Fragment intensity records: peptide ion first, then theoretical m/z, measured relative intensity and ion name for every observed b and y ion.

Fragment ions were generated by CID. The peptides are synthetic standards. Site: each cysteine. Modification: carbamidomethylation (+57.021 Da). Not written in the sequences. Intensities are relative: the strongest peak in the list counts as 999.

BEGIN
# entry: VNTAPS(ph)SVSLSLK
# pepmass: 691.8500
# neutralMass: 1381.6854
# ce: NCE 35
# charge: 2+
214.119;50 = b2+
260.197;20 = y2+
315.166;90 = b3+
323.710;20 = y6++
347.229;110 = y3+
386.203;180 = b4+
460.313;30 = y4+
483.256;10 = b5+
499.252;170 = y9++
534.770;20 = y10++
547.345;90 = y5+
585.294;100 = y11++
642.316;949 = y12++
646.413;40 = y6+
650.255;10 = b6+
733.445;30 = y7+
836.355;20 = b8+
900.444;140 = y8+
997.497;999 = y9+
1036.471;20 = b10+
1068.534;80 = y10+
1169.581;110 = y11+
END

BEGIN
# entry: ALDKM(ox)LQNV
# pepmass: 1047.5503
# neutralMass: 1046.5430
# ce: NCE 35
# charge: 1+
300.155;10 = b3+
360.188;10 = y3+
428.250;100 = b4+
575.286;320 = b5+
620.307;100 = y5+
688.370;549 = b6+
748.402;230 = y6+
816.428;999 = b7+
863.429;290 = y7+
930.471;919 = b8+
END

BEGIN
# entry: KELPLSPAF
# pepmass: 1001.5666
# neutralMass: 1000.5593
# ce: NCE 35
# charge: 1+
334.176;190 = y3+
371.229;50 = b3+
421.208;120 = y4+
468.282;40 = b4+
581.366;170 = b5+
631.345;689 = y6+
668.398;999 = b6+
744.429;270 = y7+
765.451;50 = b7+
836.488;300 = b8+
873.472;20 = y8+
END

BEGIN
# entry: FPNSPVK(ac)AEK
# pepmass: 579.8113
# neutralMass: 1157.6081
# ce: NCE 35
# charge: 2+
245.128;90 = b2+
276.155;20 = y2+
347.193;60 = y3+
357.213;60 = y6++
359.171;50 = b3+
400.729;40 = y7++
406.719;10 = b7++
442.237;10 = b8++
446.203;120 = b4+
457.751;50 = y8++
506.759;999 = b9++
517.298;60 = y4+
543.256;20 = b5+
616.366;20 = y5+
642.325;30 = b6+
713.419;519 = y6+
800.451;300 = y7+
812.430;40 = b7+
883.467;40 = b8+
914.494;440 = y8+
1011.547;50 = y9+
1012.510;100 = b9+
END

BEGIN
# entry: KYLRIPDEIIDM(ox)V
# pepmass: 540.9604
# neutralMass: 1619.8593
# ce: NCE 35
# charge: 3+
265.122;40 = y2+
380.149;95 = y3+
443.761;27 = b7++
493.233;27 = y4+
508.282;95 = b8++
564.824;149 = b9++
621.366;310 = b10++
678.880;297 = b11++
746.889;27 = y12++
752.397;999 = b12++
END

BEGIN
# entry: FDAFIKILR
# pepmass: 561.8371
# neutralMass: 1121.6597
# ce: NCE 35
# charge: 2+
175.119;30 = y1+
263.103;130 = b2+
288.203;60 = y2+
321.737;40 = y5++
334.140;170 = b3+
395.271;100 = y6++
401.287;170 = y3+
430.789;999 = y7++
481.208;70 = b4+
488.303;170 = y8++
529.382;420 = y4+
594.292;40 = b5+
642.466;320 = y5+
789.535;140 = y6+
835.471;30 = b7+
860.572;110 = y7+
948.555;30 = b8+
975.599;20 = y8+
END

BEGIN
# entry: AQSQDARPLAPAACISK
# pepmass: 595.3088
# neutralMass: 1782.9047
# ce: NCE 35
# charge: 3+
200.103;40 = b2+
373.697;140 = y7++
484.251;20 = b9++
514.284;20 = y10++
519.770;150 = b10++
530.221;20 = b5+
568.296;10 = b11++
578.297;30 = y5+
627.853;110 = y12++
649.334;10 = y6+
685.366;90 = y13++
746.387;140 = y7+
749.396;190 = y14++
757.359;20 = b7+
792.912;999 = y15++
817.424;20 = y8+
1027.560;20 = y10+
1038.533;30 = b10+
END

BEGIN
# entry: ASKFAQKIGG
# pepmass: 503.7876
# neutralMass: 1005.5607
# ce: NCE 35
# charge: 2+
159.076;30 = b2+
246.145;90 = y3+
287.171;110 = b3+
317.171;10 = b6++
374.240;250 = y4+
381.219;70 = b7++
424.753;949 = y8++
434.240;340 = b4+
437.761;699 = b8++
466.272;270 = b9++
468.269;340 = y9++
573.336;649 = y6+
633.336;200 = b6+
720.404;999 = y7+
761.430;330 = b7+
848.499;60 = y8+
874.515;50 = b8+
END

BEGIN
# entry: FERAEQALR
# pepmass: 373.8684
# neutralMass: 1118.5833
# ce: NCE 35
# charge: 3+
175.119;170 = y1+
180.124;30 = y3++
217.113;60 = b3++
244.153;80 = y4++
252.632;50 = b4++
277.118;240 = b2+
288.203;360 = y2+
308.674;30 = y5++
317.153;430 = b5++
344.193;40 = y6++
359.240;999 = y3+
381.182;80 = b6++
416.701;70 = b7++
422.243;869 = y7++
433.219;50 = b3+
473.243;30 = b8++
486.765;939 = y8++
487.299;799 = y4+
504.257;90 = b4+
616.341;50 = y5+
633.299;180 = b5+
761.358;20 = b6+
END

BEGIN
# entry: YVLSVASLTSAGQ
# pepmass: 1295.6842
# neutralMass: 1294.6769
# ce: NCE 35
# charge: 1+
463.255;61 = b4+
562.324;61 = b5+
576.299;91 = y6+
633.361;121 = b6+
663.331;333 = y7+
720.393;121 = b7+
734.368;394 = y8+
833.436;454 = y9+
920.468;242 = y10+
934.524;575 = b9+
1021.556;242 = b10+
1033.552;242 = y11+
1092.594;726 = b11+
1132.621;121 = y12+
1149.615;999 = b12+
END

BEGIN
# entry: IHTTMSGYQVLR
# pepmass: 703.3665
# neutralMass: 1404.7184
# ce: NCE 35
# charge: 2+
251.150;370 = b2+
288.203;20 = y2+
352.198;100 = b3+
387.271;140 = y3+
453.246;30 = b4+
515.330;70 = y4+
527.771;10 = y9++
578.295;40 = y10++
584.286;120 = b5+
616.311;10 = b11++
646.824;400 = y11++
671.318;180 = b6+
678.393;70 = y5+
728.340;20 = b7+
735.415;160 = y6+
822.447;330 = y7+
891.403;50 = b8+
953.487;180 = y8+
1019.461;30 = b9+
1054.535;410 = y9+
1118.530;50 = b10+
1155.583;999 = y10+
1231.614;70 = b11+
END

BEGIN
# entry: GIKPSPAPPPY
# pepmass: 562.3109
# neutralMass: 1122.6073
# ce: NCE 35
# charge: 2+
171.113;20 = b2+
242.150;10 = b5++
279.134;50 = y2+
299.208;120 = b3+
374.721;20 = b8++
376.187;120 = y3+
396.261;20 = b4+
423.248;60 = b9++
471.774;70 = b10++
473.239;929 = y4+
477.258;120 = y9++
483.293;80 = b5+
533.800;130 = y10++
544.277;889 = y5+
580.345;10 = b6+
641.329;90 = y6+
651.382;809 = b7+
728.361;40 = y7+
748.435;90 = b8+
825.414;999 = y8+
845.488;30 = b9+
953.509;130 = y9+
END

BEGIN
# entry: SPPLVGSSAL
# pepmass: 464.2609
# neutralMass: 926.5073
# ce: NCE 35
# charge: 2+
132.102;10 = y1+
203.139;20 = y2+
290.171;40 = y3+
377.203;20 = y4+
395.229;170 = b4+
434.225;629 = y5+
494.297;999 = b5+
533.293;250 = y6+
551.319;20 = b6+
638.351;80 = b7+
725.383;30 = b8+
796.420;230 = b9+
END

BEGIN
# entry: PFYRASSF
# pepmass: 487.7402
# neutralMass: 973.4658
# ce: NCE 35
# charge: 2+
166.086;270 = y1+
245.128;260 = b2+
253.118;160 = y2+
318.169;30 = b5++
340.150;30 = y3+
361.685;120 = b6++
405.201;529 = b7++
408.192;60 = b3+
411.187;20 = y4+
439.214;40 = y7++
564.293;70 = b4+
567.289;100 = y5+
635.330;90 = b5+
722.362;200 = b6+
730.352;999 = y6+
809.394;390 = b7+
877.420;280 = y7+
END